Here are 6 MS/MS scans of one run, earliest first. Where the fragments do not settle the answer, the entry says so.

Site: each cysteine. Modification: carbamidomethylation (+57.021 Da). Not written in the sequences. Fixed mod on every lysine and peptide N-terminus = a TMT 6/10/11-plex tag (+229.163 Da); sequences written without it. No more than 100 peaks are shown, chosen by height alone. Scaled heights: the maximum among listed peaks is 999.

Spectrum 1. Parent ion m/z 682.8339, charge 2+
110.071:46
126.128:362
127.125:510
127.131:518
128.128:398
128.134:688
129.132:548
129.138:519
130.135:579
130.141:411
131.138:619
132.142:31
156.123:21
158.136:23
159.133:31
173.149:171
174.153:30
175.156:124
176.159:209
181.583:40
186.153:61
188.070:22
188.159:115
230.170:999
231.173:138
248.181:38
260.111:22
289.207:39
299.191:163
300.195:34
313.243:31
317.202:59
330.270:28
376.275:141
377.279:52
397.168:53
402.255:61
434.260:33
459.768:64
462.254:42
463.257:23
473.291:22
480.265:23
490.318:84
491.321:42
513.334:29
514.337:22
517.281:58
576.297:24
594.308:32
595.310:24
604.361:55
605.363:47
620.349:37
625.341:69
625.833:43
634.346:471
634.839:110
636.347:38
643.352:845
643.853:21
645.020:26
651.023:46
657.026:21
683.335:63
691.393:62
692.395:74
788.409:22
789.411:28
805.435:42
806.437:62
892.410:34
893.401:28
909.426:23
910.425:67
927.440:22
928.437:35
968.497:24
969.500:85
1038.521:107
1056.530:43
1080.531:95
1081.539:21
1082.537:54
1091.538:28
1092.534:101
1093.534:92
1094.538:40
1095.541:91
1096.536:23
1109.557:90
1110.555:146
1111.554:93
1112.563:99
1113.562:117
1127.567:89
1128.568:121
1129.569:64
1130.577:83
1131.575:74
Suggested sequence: S(ph)YNSNNK - 90%
Observed mass: 1363.653 Da
Fragment assignments: y1 = 376.28, y2 = 490.32, y3 = 604.36, y4 = 691.39, y5 = 805.44, y6 = 968.50, b1 = 397.17, y2-NH3 = 473.29, y5-NH3 = 788.41, b2-H3PO4 = 462.25, b3-H3PO4 = 576.30, tag ion = 230.17, tag reporter = 126.13, tag reporter = 127.13, tag reporter = 127.13, tag reporter = 128.13, tag reporter = 128.13, tag reporter = 129.13, tag reporter = 129.14, tag reporter = 130.14, tag reporter = 130.14, tag reporter = 131.14, tag reporter isotope = 132.14, tag ion isotope = 231.17, y1 isotope = 377.28, b2-H3PO4 isotope = 463.26, y2 isotope = 491.32

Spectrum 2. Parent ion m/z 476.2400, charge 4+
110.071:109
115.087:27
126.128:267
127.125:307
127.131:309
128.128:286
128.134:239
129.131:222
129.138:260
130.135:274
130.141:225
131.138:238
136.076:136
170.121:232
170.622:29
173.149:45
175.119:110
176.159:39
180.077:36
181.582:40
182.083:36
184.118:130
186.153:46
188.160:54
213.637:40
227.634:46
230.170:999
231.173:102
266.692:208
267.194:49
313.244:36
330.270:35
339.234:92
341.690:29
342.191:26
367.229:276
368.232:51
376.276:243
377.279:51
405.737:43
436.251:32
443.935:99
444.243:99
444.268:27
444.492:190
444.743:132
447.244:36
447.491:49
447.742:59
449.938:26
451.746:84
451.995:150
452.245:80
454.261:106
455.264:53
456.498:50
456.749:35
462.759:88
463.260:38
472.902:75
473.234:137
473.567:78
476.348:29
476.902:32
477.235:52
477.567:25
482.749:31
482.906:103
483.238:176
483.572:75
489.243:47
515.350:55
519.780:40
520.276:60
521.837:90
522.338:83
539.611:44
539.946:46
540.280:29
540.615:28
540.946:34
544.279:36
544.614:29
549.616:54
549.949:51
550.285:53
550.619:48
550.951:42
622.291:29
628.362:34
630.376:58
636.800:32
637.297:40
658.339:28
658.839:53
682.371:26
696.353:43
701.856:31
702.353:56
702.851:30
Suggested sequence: HSS(ph)SRNNYDRK - 65%; alternatively HSSS(ph)RNNYDRK - 35%
Observed mass: 1900.931 Da
Fragment assignments (top candidate): y1 = 376.28, y2^2 = 266.69, y4^2 = 405.74, y5^2 = 462.76, y6^2 = 519.78, b1 = 367.23, b1^2 = 184.12, b2 = 454.26, b2^2 = 227.63, y2-NH3 = 515.35, y3-NH3 = 630.38, b2-H2O = 436.25, b9-H3PO4^2 = 636.80, a1 = 339.23, precursor-H3PO4^4 = 451.75, imm H = 110.07, imm Y = 136.08, tag ion = 230.17, tag reporter = 126.13, tag reporter = 127.13, tag reporter = 127.13, tag reporter = 128.13, tag reporter = 128.13, tag reporter = 129.13, tag reporter = 129.14, tag reporter = 130.14, tag reporter = 130.14, tag reporter = 131.14, tag ion isotope = 231.17, y2^2 isotope = 267.19, b1 isotope = 368.23, y1 isotope = 377.28, precursor-H3PO4^4 isotope = 452.00, precursor-H3PO4^4 2nd isotope = 452.25, b2 isotope = 455.26, y5^2 isotope = 463.26, b9-H3PO4^2 isotope = 637.30

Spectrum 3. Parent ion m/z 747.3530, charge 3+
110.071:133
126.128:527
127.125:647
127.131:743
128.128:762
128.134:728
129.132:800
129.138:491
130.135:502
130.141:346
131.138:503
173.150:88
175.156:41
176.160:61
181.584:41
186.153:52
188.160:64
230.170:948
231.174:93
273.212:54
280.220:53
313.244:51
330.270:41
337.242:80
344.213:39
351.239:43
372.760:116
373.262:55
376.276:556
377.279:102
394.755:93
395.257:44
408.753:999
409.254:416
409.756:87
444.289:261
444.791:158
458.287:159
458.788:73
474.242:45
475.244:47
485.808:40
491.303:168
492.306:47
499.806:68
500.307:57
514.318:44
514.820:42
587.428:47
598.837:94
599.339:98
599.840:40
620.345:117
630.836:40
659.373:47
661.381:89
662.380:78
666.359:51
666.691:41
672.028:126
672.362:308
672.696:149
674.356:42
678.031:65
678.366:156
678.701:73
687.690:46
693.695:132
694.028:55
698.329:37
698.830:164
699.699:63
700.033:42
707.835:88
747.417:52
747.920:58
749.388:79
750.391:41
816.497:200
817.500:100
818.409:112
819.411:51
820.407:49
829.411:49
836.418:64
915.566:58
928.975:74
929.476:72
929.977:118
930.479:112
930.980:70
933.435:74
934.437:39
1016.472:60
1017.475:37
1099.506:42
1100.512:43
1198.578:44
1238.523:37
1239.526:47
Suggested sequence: KNDVM(ox)M(ox)DS(ph)EEDK - 99%
Observed mass: 2239.037 Da
Fragment assignments: y1 = 376.28, y2 = 491.30, y3 = 620.35, y4 = 749.39, b1 = 587.43, b2^2 = 351.24, b3 = 816.50, b3^2 = 408.75, b4 = 915.57, b4^2 = 458.29, y5-H3PO4 = 818.41, y6-H3PO4 = 933.44, tag ion = 230.17, tag reporter = 126.13, tag reporter = 127.13, tag reporter = 127.13, tag reporter = 128.13, tag reporter = 128.13, tag reporter = 129.13, tag reporter = 129.14, tag reporter = 130.14, tag reporter = 130.14, tag reporter = 131.14, tag ion isotope = 231.17, y1 isotope = 377.28, b3^2 isotope = 409.25, b3^2 2nd isotope = 409.76, b4^2 isotope = 458.79, y2 isotope = 492.31, y4 isotope = 750.39, b3 isotope = 817.50, y5-H3PO4 isotope = 819.41, y5-H3PO4 2nd isotope = 820.41, y6-H3PO4 isotope = 934.44

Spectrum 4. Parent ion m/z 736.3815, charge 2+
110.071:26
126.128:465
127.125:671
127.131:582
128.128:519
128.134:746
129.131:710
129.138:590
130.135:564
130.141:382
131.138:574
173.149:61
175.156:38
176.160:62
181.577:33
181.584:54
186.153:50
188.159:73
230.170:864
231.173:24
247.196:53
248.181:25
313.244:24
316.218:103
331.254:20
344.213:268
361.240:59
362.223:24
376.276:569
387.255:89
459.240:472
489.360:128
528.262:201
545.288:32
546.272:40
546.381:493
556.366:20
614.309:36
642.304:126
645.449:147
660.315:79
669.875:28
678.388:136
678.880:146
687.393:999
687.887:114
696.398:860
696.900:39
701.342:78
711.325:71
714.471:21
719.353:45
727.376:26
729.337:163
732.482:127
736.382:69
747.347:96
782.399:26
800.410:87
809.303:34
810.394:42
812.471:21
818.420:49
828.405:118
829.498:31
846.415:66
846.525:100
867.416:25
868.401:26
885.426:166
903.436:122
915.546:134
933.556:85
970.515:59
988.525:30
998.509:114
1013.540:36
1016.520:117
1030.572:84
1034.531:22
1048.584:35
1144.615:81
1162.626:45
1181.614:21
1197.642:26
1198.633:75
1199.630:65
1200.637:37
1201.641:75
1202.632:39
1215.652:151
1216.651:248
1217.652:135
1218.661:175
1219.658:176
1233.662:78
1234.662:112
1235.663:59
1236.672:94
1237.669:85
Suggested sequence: NDS(ph)NSVGIK - 99%
Observed mass: 1470.748 Da
Fragment assignments: y1 = 376.28, y2 = 489.36, y3 = 546.38, y4 = 645.45, y5 = 732.48, y6 = 846.53, b1 = 344.21, b2 = 459.24, y5-H2O = 714.47, y6-NH3 = 829.50, y7-H3PO4 = 915.55, y8-H3PO4 = 1030.57, b3-H3PO4 = 528.26, b4-H3PO4 = 642.30, b5-H3PO4 = 729.34, b5-H2O = 809.30, b6-H3PO4 = 828.41, b7-H3PO4 = 885.43, b8-H3PO4 = 998.51, a1 = 316.22, precursor-H3PO4^2 = 687.39, precursor-H2O^2 = 727.38, precursor^2 = 736.38, tag ion = 230.17, tag reporter = 126.13, tag reporter = 127.13, tag reporter = 127.13, tag reporter = 128.13, tag reporter = 128.13, tag reporter = 129.13, tag reporter = 129.14, tag reporter = 130.14, tag reporter = 130.14, tag reporter = 131.14, tag ion isotope = 231.17

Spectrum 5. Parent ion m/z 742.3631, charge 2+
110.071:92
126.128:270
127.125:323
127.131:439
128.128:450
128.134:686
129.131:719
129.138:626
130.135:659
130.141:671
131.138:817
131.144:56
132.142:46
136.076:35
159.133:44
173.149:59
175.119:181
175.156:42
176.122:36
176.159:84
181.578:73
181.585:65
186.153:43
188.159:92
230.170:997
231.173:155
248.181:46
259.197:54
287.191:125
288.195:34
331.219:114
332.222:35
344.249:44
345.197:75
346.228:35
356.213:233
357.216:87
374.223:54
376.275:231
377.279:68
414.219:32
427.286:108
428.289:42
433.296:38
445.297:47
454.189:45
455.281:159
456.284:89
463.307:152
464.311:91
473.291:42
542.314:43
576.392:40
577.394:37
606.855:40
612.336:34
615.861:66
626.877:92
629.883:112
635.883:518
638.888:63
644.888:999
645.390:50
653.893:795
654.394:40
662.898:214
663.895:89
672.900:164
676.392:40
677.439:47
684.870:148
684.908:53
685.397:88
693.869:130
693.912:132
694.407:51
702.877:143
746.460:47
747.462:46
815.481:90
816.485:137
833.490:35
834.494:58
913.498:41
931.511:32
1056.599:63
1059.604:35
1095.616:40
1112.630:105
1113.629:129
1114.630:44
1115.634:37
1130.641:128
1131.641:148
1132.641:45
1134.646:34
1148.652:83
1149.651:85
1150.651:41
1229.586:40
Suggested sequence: GS(ph)VSS(ph)TISK - 65%; alternatively GS(ph)VSST(ph)ISK - 15%; alternatively GSVS(ph)S(ph)TISK - 5%
Observed mass: 1482.712 Da
Fragment assignments (top candidate): y1 = 376.28, y2 = 463.31, y3 = 576.39, y4 = 677.44, b1 = 287.19, b2 = 454.19, y2-H2O = 445.30, y5-H3PO4 = 746.46, y6-H3PO4 = 833.49, b2-H3PO4 = 356.21, b3-H3PO4 = 455.28, b4-H3PO4 = 542.31, a1 = 259.20, tag ion = 230.17, tag reporter = 126.13, tag reporter = 127.13, tag reporter = 127.13, tag reporter = 128.13, tag reporter = 128.13, tag reporter = 129.13, tag reporter = 129.14, tag reporter = 130.14, tag reporter = 130.14, tag reporter = 131.14, tag reporter = 131.14, tag reporter isotope = 132.14, tag ion isotope = 231.17, b1 isotope = 288.20, b2-H3PO4 isotope = 357.22, y1 isotope = 377.28, b3-H3PO4 isotope = 456.28, y2 isotope = 464.31

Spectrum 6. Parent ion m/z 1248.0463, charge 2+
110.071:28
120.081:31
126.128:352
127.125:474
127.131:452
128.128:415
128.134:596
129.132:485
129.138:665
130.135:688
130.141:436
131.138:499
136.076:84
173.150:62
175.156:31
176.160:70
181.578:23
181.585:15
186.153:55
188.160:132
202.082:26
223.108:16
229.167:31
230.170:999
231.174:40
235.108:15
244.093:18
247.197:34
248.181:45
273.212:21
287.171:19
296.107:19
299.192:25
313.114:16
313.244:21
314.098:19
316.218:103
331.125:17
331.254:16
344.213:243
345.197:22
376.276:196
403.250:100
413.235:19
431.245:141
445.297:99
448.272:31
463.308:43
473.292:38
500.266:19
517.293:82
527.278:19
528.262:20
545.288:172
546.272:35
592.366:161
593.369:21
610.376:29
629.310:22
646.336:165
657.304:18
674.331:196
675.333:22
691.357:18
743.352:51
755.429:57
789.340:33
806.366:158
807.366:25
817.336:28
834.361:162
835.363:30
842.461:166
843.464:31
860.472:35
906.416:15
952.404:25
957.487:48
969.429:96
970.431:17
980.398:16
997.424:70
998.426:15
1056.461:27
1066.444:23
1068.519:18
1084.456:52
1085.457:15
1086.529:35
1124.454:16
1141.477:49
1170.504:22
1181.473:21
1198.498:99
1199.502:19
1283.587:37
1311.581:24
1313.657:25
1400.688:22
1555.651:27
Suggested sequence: NSNECYSGGIEDS(ph)YFSK - 55%; alternatively NSNECYSGGIEDSYFS(ph)K - 45%
Observed mass: 2494.078 Da
Fragment assignments (top candidate): y1 = 376.28, y2 = 463.31, y3 = 610.38, b1 = 344.21, b2 = 431.25, b3 = 545.29, b4 = 674.33, b5 = 834.36, b6 = 997.42, b7 = 1084.46, b8 = 1141.48, b9 = 1198.50, b10 = 1311.58, b12 = 1555.65, y2-H2O = 445.30, y3-H2O = 592.37, y4-H2O = 755.43, y5-H3PO4 = 842.46, y6-H3PO4 = 957.49, y7-H3PO4 = 1086.53, y10-H3PO4 = 1313.66, y11-H3PO4 = 1400.69, b2-H2O = 413.24, b3-H2O = 527.28, b3-NH3 = 528.26, b4-NH3 = 657.30, b5-NH3 = 817.34, b6-NH3 = 980.40, b7-H2O = 1066.44, b8-NH3 = 1124.45, b9-NH3 = 1181.47, a1 = 316.22, a2 = 403.25, a3 = 517.29, a4 = 646.34, a5 = 806.37, a6 = 969.43, a7 = 1056.46, a9 = 1170.50, a10 = 1283.59, int. SN = 202.08, int. FS = 235.11, int. NE = 244.09, int. SNE-H2O = 313.11, int. SNE = 331.13, imm F = 120.08, imm Y = 136.08, tag ion = 230.17, tag reporter = 126.13, tag reporter = 127.13, tag reporter = 127.13, tag reporter = 128.13, tag reporter = 128.13, tag reporter = 129.13, tag reporter = 129.14, tag reporter = 130.14, tag reporter = 130.14, tag reporter = 131.14, tag ion isotope = 231.17, y3-H2O isotope = 593.37, b4 isotope = 675.33, a5 isotope = 807.37, b5 isotope = 835.36, y5-H3PO4 isotope = 843.46, a6 isotope = 970.43, b6 isotope = 998.43, b7 isotope = 1085.46, b9 isotope = 1199.50

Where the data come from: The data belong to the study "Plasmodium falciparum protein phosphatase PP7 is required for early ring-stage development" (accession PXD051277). Material from Plasmodium falciparum 3D7 was analysed. Sample details: strain: 3D7 DiCre PP7-HA:loxP; material: schizonts (saponin-lysed parasite pellet); medium: RPMI 1640 with Albumax II in human erythrocytes; extract: SMOAC phosphopeptide enrichment, basic reversed-phase fractionation; tmt channels: vehicle (DMSO) vs rapamycin-induced PP7 disruption, 5 each; fraction: fraction 4. The protein sample was treated with trypsin for digestion. Acquisition: HCD on Orbitrap Eclipse.